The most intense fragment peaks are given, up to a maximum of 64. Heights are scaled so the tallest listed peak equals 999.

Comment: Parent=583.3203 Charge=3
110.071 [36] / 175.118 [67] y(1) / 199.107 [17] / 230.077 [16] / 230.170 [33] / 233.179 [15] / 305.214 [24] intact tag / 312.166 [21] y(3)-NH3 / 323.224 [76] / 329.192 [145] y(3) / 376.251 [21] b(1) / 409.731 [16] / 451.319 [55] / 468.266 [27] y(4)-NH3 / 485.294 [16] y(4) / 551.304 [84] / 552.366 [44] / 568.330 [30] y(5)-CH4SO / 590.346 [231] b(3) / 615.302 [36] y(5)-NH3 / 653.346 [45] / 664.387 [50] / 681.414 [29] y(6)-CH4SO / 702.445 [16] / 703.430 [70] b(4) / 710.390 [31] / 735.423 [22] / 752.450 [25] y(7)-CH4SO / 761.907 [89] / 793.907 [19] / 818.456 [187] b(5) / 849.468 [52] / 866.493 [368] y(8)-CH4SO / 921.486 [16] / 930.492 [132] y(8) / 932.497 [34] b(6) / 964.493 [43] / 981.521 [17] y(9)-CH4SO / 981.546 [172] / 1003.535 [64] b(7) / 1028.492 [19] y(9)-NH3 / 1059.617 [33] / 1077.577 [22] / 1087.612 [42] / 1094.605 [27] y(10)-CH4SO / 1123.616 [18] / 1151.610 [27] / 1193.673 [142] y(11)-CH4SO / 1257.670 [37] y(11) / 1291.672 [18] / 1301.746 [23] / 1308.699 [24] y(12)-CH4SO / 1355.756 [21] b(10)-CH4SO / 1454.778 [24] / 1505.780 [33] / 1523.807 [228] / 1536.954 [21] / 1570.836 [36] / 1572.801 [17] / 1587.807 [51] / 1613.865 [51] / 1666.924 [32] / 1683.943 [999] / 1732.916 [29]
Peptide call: [TMTpro]-ADVLDNALM[Oxidation]RPGR
Probability correct: 0.99
PTMs: a TMTpro tag on the N-terminus and oxidation on M9
Chemical formula: C67[13C]7H127N21[15N]2O23S
Monoisotopic mass: 1746.9371 Da
Precursor error: +1.1 ppm
Intensity explained: 41%
Bonds covered: 10 of 12
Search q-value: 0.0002
Source protein: Mitochondrial inner membrane m-AAA protease component paraplegin (Spg7, Q3ULF4)
Residues: 458-470
Measured neutral mass: 1746.939 Da
Order taken from the database: L8-M9, P11-G12

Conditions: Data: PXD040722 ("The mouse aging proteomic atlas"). The sample under study is from Mus musculus. Proteins were subjected to digestion with trypsin. Note that the instrument was Orbitrap Fusion Lumos.